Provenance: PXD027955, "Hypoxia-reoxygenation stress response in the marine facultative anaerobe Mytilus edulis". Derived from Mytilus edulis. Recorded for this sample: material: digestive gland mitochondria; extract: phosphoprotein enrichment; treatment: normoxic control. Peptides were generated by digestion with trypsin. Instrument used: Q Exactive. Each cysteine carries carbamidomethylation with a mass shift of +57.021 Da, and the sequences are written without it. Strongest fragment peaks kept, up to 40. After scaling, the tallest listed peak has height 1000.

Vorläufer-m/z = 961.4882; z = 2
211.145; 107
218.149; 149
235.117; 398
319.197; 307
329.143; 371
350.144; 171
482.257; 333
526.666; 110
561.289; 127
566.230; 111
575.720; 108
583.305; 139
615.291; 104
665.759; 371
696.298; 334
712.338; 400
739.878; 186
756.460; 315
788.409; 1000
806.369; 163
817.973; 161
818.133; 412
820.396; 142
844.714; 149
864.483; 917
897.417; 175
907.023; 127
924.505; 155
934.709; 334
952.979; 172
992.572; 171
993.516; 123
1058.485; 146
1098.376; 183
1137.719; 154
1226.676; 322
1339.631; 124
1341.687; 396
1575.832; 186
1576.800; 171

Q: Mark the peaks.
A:
- 211.15: PL internal
- 218.15: y2
- 235.12: PH internal
- 319.20: y3
- 329.14: b4-H2O
- 350.14: PHD internal
- 482.26: y4
- 583.31: y5
- 696.30: b7
- 712.34: b14-NH3++
- 739.88: y13++
- 788.41: y14++
- 864.48: y8
- 952.98: parent-NH3++
- 992.57: y9
- 1058.49: b10
- 1226.68: y11
- 1341.69: y12
- 1575.83: y14

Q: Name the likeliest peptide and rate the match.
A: SGTTPHDSFKPLATYTAK (near certain)

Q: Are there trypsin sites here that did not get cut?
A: The peptide contains none.

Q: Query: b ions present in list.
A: b7 and b10.

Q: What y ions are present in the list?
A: y2, y3, y4, y5, y8, y9, y11, y12, y13 and y14.

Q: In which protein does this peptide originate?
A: Uncharacterized protein (MEDL_20850, A0A8S3RHM0), residues 141 to 158; it is shared, with other genes numbering 1.